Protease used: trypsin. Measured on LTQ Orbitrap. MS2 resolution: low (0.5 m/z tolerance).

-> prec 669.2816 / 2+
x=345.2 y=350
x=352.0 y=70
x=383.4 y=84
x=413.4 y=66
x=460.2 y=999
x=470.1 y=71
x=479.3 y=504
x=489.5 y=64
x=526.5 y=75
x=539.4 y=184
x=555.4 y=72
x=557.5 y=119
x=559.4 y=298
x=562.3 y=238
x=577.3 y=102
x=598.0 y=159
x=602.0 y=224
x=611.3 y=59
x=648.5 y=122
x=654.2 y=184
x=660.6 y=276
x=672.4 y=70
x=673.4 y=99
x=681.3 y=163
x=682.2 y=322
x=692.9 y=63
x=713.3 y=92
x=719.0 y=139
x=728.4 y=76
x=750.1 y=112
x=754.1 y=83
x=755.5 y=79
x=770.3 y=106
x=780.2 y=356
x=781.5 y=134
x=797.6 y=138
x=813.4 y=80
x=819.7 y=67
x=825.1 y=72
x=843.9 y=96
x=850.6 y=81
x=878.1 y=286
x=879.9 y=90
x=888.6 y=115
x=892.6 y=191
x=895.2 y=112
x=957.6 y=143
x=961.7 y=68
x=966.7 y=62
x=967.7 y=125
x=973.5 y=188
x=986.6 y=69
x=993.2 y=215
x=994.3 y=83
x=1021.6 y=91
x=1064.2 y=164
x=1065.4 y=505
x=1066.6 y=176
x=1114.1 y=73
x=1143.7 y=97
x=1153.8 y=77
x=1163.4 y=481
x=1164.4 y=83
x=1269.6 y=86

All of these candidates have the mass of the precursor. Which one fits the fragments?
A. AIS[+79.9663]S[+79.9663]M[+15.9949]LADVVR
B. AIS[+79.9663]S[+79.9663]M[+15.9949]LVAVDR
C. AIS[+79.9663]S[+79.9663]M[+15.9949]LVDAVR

AIS[+79.9663]S[+79.9663]M[+15.9949]LVDAVR, choice C. Matched b and y ion counts: 10 for A, 10 for B and 13 for C.

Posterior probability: 0.99
Peak labels: 345.2: y3 | 352.0: b3 | 460.2: y4 | 559.4: y5 | 577.3: y9²⁺ | 672.4: y6 | 681.3: b6-H3PO4 | 780.2: b7-H3PO4 | 878.1: b7 | 895.2: b8-H3PO4 | 986.6: y8 | 993.2: b8 | 994.3: b8+i | 1064.2: b9 | 1065.4: b10-H3PO4 | 1066.6: b10-H3PO4+i | 1163.4: b10 | 1164.4: b10+i